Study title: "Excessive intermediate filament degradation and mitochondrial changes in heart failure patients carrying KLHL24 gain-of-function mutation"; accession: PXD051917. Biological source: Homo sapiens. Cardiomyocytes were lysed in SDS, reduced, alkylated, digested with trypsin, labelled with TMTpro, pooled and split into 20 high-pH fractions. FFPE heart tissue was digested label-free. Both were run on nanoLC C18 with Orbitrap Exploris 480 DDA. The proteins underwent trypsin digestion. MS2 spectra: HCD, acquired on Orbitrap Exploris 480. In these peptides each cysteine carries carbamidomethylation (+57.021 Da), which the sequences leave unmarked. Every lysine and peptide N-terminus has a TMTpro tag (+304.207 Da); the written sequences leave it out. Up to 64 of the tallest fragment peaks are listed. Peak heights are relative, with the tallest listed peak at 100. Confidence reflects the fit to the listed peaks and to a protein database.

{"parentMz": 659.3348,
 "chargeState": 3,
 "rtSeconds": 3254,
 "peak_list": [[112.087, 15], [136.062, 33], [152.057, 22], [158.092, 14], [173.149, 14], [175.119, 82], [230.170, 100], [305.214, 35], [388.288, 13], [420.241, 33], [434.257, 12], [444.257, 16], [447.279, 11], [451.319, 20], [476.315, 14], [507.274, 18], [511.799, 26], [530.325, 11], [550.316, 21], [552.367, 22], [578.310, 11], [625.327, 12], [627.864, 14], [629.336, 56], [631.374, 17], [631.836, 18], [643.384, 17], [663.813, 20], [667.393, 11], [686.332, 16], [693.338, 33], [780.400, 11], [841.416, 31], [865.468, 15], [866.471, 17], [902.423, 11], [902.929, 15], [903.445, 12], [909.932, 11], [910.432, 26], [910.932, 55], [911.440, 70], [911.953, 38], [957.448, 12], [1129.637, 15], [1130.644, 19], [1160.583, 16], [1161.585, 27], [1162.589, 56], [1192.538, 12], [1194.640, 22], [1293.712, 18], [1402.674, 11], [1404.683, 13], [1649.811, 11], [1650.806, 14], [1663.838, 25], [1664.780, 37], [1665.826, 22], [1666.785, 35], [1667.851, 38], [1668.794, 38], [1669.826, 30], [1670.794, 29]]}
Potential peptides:
- EQAW[Dioxidation]QRPDGQPATR, probability 0.35
Interpreted peaks:
175.119,y1
444.257,y4
629.336,y6
841.416,y8
434.257,b1
1404.683,b9
158.092,y1-NH3
663.813,y11-NH3++
112.087,immonium R-NH3
305.214,tag ion